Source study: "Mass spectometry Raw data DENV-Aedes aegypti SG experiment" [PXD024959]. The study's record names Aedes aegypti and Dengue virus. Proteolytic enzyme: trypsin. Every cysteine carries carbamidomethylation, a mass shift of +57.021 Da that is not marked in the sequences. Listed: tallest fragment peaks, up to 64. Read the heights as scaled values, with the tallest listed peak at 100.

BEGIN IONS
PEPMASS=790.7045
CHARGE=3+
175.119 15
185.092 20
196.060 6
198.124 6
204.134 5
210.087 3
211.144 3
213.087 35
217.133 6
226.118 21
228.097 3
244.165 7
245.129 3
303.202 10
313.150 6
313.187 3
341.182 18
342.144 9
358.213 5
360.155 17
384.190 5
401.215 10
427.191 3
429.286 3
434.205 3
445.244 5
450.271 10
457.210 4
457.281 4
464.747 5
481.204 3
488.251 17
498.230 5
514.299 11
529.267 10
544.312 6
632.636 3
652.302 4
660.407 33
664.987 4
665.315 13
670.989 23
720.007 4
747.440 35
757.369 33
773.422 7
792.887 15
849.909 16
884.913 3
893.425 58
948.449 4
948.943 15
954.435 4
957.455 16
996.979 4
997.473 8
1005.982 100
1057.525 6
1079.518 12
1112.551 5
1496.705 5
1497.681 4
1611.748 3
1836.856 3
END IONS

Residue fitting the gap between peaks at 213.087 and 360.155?
The distance between the peaks is 147.068, which fits the residue mass of phenylalanine (F), 147.068.

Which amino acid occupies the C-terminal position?
That is arginine (R).

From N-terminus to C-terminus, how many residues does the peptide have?
Peptide length = 20 residues.

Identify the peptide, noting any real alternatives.
1. DPFPQSNAPIMDEEREIPER, 99%

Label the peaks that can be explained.
175.119  y1
185.092  a2
198.124  internal PQ-CO
211.144  internal PI
213.087  b2
217.133  internal PF-CO
226.118  internal PQ
245.129  internal PF
313.150  internal PQS
342.144  b3-H2O
360.155  b3
384.190  y3-NH3
401.215  y3
427.191  internal PQSN
457.210  b4
464.747  y7++
498.230  internal PQSNA
514.299  y4
529.267  y8++
652.302  y10++
670.989  y17+++
757.369  y12++
792.887  y13++
849.909  y14++
884.913  y15-NH3++
893.425  y15++
948.449  y16-H2O++
948.943  y16-NH3++
954.435  b9
957.455  y16++
996.979  y17-H2O++
997.473  y17-NH3++
1005.982  y17++
1057.525  y8
1079.518  y18++
1496.705  y12-NH3